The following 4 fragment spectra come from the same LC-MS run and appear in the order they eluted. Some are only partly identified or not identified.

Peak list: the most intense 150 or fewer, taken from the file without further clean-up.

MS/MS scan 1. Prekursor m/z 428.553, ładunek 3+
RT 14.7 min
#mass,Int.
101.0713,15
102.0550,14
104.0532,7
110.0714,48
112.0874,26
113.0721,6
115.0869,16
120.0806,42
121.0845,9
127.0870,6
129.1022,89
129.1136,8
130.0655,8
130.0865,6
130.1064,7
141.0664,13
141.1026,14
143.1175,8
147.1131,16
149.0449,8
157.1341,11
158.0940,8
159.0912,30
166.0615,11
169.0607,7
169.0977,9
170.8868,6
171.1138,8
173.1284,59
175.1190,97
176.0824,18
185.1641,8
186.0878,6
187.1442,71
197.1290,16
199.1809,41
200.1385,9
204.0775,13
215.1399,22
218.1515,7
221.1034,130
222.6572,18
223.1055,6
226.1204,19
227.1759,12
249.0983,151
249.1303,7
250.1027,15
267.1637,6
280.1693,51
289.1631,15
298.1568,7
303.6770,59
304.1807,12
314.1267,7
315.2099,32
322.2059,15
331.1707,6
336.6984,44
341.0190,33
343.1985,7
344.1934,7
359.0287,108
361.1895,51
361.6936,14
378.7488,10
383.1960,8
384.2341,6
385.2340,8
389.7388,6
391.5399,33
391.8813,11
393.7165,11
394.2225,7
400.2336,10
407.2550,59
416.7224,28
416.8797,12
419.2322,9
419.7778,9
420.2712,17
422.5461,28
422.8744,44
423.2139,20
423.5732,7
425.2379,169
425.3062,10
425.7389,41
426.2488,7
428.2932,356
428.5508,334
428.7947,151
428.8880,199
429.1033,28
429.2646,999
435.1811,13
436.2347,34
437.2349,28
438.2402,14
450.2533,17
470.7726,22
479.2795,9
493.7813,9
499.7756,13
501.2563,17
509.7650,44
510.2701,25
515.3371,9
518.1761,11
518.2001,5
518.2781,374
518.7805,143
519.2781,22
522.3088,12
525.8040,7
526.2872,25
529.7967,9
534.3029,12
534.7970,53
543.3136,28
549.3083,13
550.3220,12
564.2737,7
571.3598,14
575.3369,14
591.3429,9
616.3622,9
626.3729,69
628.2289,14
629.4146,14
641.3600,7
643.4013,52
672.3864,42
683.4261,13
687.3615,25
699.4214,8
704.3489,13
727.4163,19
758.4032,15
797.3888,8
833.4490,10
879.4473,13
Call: (-17.03)-QHWKDRFQR
How sure: 99%
Also possible: none close
Assignments: Q immonium (101.0713), H immonium (110.0714), R-NH3 immonium (112.0874), F immonium (120.0806), F immonium 13C (121.0845), R immonium (129.1136), y1-NH3 (158.0940), W immonium (159.0912), y1 (175.1190), a2 (221.1034), b2 (249.0983), b2 13C (250.1027), y4²⁺ (303.6770), y4²⁺ 13C (304.1807), y5²⁺ (361.1895), y5²⁺ 13C (361.6936), y8³⁺ (391.5399), internal KDR (400.2336), y6-NH3²⁺ (416.7224), parent-H2O³⁺ (422.5461), parent-NH3³⁺ (422.8744), y6²⁺ (425.2379), y6²⁺ 13C (425.7389), parent³⁺ (428.5508), parent³⁺ 13C (428.8880), b3 (435.1811), y7-NH3²⁺ (509.7650), y7-NH3²⁺ 13C (510.2701), y7²⁺ (518.2781), y7²⁺ 13C (518.7805), y7²⁺ 13C2 (519.2781), y5-NH3 (704.3489)

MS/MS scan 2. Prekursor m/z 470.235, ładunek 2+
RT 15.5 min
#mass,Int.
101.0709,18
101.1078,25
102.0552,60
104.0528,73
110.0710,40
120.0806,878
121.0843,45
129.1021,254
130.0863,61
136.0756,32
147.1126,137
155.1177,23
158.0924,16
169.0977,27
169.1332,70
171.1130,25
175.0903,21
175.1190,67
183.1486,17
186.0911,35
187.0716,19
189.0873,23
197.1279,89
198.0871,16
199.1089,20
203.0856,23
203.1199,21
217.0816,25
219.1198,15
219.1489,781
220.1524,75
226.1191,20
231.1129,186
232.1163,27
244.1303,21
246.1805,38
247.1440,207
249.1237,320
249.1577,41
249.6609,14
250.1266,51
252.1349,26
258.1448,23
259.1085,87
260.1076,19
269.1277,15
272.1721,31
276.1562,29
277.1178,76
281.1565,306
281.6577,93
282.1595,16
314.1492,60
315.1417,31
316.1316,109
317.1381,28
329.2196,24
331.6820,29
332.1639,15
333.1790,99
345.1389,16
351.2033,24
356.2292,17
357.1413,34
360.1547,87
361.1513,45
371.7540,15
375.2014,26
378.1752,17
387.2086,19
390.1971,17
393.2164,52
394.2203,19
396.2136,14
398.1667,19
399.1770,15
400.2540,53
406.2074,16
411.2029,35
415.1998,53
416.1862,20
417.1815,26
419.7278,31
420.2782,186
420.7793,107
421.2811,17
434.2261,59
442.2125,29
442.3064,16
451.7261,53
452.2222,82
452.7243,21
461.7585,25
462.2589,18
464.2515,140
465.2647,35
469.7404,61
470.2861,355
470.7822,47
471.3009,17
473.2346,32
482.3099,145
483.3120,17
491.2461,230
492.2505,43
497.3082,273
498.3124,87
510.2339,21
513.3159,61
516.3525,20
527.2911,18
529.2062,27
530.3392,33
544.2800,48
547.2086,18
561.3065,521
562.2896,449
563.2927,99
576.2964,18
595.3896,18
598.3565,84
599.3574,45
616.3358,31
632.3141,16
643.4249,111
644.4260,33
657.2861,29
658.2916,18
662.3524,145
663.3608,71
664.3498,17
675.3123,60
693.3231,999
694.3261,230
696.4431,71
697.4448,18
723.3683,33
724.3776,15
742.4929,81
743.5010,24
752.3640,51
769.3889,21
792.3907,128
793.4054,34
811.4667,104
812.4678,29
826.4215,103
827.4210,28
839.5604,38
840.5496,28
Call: FVMAGTGEK
How sure: 99%
Also possible: none close
Assignments: K immonium (101.1078), E immonium (102.0552), M immonium (104.0528), F immonium (120.0806), F immonium 13C (121.0843), y1-H2O (129.1021), y1-NH3 (130.0863), y1 (147.1126), internal MA-CO (175.0903), internal GE (187.0716), internal MA (203.0856), a2 (219.1489), a2 13C (220.1524), b2 (247.1440), y2-H2O (258.1448), internal MAG (260.1076), y2 (276.1562), y3 (333.1790), internal GTGE (345.1389), internal MAGT (361.1513), y4 (434.2261), y5-H2O (473.2346), y5 (491.2461), y5 13C (492.2505), y6-H2O (544.2800), y6 (562.2896), y6 13C (563.2927), y7-H2O (675.3123), y7 (693.3231), y7 13C (694.3261), y8 (792.3907)

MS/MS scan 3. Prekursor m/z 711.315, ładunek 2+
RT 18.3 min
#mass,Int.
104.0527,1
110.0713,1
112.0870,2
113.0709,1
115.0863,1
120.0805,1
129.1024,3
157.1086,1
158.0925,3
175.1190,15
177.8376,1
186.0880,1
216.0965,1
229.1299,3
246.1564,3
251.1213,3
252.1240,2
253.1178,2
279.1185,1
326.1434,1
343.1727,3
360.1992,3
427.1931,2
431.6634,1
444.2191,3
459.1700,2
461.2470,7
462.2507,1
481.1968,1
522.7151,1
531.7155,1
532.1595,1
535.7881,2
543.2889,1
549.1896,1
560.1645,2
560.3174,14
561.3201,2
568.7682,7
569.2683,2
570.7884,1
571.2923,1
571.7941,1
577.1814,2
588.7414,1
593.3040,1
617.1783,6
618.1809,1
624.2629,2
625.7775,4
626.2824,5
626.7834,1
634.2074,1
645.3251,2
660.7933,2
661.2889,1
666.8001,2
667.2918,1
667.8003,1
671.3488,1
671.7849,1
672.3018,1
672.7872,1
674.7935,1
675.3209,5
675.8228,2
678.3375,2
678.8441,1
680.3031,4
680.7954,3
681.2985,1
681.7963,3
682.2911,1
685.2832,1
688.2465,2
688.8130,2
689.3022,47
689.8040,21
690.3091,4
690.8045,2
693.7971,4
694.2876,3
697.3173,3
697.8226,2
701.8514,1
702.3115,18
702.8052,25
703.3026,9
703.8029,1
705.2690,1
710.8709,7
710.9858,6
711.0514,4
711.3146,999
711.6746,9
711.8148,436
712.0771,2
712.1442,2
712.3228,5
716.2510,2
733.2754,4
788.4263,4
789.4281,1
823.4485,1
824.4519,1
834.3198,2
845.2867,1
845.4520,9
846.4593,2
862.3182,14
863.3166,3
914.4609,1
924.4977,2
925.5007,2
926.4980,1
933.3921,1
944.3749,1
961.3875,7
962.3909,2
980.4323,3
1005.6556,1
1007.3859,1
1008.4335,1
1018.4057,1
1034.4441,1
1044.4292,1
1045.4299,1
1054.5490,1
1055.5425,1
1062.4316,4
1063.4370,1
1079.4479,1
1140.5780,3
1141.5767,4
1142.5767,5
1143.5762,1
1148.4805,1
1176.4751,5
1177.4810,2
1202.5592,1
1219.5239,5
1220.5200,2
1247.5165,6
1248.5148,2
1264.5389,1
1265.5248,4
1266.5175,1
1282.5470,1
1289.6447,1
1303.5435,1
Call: MLHYGCMPENAR
How sure: 55%
Also possible: none close
Assignments: M immonium (104.0527), H immonium (110.0713), R-NH3 immonium (112.0870), y1-H2O (157.1086), y1-NH3 (158.0925), y1 (175.1190), y2-NH3 (229.1299), y2 (246.1564), y3-NH3 (343.1727), y3 (360.1992), b9-H2O²⁺ (522.7151), b9²⁺ (531.7155), b10²⁺ (588.7414), b11²⁺ (624.2629), parent-H2O²⁺ (702.3115), parent-NH3²⁺ (702.8052), parent-NH3²⁺ 13C (703.3026), parent-NH3²⁺ 13C2 (703.8029), parent²⁺ (711.3146), parent²⁺ 13C (711.8148), parent²⁺ 13C2 (712.3228), b8 (933.3921), b9-H2O (1044.4292), b9-H2O 13C (1045.4299), b9 (1062.4316), b9 13C (1063.4370), a10 (1148.4805), b10 (1176.4751), b10 13C (1177.4810), a11 (1219.5239), a11 13C (1220.5200), b11 (1247.5165), b11 13C (1248.5148)

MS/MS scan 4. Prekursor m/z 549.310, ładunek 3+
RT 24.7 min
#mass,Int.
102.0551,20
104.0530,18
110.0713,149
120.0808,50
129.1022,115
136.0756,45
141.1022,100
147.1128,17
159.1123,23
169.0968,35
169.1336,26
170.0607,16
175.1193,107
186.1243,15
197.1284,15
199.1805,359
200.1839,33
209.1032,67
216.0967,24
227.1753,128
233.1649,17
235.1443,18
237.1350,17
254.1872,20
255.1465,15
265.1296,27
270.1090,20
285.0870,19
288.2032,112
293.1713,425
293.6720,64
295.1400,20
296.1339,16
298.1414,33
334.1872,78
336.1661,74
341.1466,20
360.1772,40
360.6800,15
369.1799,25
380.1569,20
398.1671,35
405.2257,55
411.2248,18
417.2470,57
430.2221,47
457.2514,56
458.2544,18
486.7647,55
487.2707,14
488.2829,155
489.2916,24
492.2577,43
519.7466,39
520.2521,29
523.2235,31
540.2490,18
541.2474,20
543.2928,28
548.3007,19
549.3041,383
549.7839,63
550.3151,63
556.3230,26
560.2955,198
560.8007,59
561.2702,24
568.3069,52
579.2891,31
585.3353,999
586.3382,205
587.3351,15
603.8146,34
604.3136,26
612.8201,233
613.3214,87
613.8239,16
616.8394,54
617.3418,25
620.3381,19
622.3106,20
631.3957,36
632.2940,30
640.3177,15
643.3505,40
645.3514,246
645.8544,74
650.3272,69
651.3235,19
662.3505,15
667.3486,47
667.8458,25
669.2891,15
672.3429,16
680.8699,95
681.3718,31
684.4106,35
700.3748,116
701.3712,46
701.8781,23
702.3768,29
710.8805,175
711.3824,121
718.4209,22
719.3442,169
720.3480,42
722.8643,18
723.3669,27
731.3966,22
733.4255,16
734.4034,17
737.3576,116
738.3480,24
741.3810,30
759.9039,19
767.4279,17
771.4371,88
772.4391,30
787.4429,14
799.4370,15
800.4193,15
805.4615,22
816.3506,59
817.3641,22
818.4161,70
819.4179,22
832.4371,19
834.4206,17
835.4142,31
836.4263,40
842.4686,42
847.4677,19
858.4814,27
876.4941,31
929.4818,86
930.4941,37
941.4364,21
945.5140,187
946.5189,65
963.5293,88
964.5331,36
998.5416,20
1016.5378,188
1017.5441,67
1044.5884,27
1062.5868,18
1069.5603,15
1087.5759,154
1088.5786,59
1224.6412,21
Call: TNKYLINVGSVGQPR
How sure: 90%
Also possible: none close
Assignments: Y immonium (136.0756), y1 (175.1193), b2 (216.0967), y2-NH3 (255.1465), y4 (457.2514), y4 13C (458.2544), parent³⁺ (549.3041), y5 (556.3230), b5 (620.3381), y6 (643.3505), y7 (700.3748), b6 (733.4255), y8 (799.4370), b7 (847.4677)

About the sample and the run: Taxon: Akkermansia muciniphila ATCC BAA-835. Sample conditions: strain: MucT (ATCC BAA-835); material: cells; medium: basal medium; treatment: vehicle control; time: 21 h. Digestion enzyme: trypsin. Fragmentation by HCD; spectra measured on Orbitrap Exploris 480.